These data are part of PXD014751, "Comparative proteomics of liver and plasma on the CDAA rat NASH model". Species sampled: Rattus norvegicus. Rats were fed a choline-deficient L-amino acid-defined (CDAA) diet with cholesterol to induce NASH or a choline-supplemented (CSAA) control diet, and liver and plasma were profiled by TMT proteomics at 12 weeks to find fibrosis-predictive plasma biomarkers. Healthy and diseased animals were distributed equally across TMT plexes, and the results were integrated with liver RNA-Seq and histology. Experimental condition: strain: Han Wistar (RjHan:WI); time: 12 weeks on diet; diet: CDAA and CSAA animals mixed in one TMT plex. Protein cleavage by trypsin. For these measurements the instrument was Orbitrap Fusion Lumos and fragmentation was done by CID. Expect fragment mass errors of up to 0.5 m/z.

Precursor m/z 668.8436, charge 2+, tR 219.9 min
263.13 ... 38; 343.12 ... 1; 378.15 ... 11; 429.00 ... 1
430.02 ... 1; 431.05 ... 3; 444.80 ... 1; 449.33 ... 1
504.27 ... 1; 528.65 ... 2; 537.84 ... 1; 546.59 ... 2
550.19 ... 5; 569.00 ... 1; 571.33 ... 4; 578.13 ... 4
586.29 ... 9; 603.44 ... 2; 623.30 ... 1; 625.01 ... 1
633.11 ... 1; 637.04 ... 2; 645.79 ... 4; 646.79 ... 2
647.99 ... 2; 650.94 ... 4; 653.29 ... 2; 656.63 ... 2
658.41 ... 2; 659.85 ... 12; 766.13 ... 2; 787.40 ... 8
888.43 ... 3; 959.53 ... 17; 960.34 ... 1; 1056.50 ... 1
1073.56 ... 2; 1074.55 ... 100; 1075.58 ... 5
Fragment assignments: 263.13 y2; 378.15 y3; 550.19 y5; 571.33 b3; 658.41 b4; 659.85 precursor-H2O²⁺; 787.40 b5; 888.43 b6; 959.53 b7; 960.34 b7+i; 1074.55 b8; 1075.58 b8+i
Potential peptides:
  (tmt)-DLLSETADPF (confident)
Theoretical neutral mass: 1335.6761 Da | Precursor error: -2.6 ppm | Explained intensity: 78% | Backbone bonds with an ion: 6 of 9 | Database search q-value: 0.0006 | Observed mass: 1335.673 Da | Cleavage: one end was not made by the enzyme